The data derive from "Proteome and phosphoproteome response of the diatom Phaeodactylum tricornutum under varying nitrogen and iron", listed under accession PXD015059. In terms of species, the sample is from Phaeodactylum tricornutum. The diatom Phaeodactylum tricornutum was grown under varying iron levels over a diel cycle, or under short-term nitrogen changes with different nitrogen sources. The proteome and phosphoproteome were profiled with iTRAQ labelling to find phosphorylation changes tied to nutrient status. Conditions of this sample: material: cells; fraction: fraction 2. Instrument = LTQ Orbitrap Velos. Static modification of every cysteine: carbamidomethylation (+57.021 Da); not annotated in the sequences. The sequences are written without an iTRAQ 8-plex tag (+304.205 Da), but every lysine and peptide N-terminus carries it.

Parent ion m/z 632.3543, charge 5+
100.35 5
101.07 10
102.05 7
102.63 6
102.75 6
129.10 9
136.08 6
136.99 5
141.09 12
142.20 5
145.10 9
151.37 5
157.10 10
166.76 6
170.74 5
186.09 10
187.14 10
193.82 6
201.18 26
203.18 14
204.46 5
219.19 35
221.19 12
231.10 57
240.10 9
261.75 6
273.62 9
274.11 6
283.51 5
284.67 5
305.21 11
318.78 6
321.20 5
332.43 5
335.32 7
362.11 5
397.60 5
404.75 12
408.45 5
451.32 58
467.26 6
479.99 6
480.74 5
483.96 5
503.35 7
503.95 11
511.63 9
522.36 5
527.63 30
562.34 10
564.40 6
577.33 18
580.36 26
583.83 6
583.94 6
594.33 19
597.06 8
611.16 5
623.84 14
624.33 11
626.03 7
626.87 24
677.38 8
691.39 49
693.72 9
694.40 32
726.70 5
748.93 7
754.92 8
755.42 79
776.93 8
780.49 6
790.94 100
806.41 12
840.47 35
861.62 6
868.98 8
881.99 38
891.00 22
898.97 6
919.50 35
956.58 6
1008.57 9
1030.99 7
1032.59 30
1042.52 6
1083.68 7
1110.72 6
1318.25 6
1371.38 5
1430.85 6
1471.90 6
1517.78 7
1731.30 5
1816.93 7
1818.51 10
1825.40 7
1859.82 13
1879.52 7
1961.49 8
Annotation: 451.32 = y1 +K | 580.36 = y2 +E | 694.40 = y3 +N | 1008.57 = y6 +SNL | 577.33 = b5++ | 626.87 = b6++ +V | 691.39 = b7++ +E | 755.42 = b8++ +Q | 790.94 = b9++ +A | 840.47 = b10++ +V | 891.00 = b11++ +T | 562.34 = y2-H2O | 677.38 = y3-NH3 | 623.84 = y9-H2O++ | 624.33 = y9-NH3++ | 881.99 = b11-H2O++ | 129.10 = GV-CO internal | 157.10 = GV internal | 186.09 = QG internal | 231.10 = ET internal | 101.07 = Imm-Q | 102.05 = Imm-E | 305.21 = tag ion
Leading candidate: EKETGVEQAVTIQGASNLNEK
Confidence: near certain, 99%
Monoisotopic mass: 3156.7394 Da; Precursor error: -1.4 ppm; Cleavages seen: 11 of 20; Residues whose order the peaks leave open: E1-G5, I12-A15, S16-L18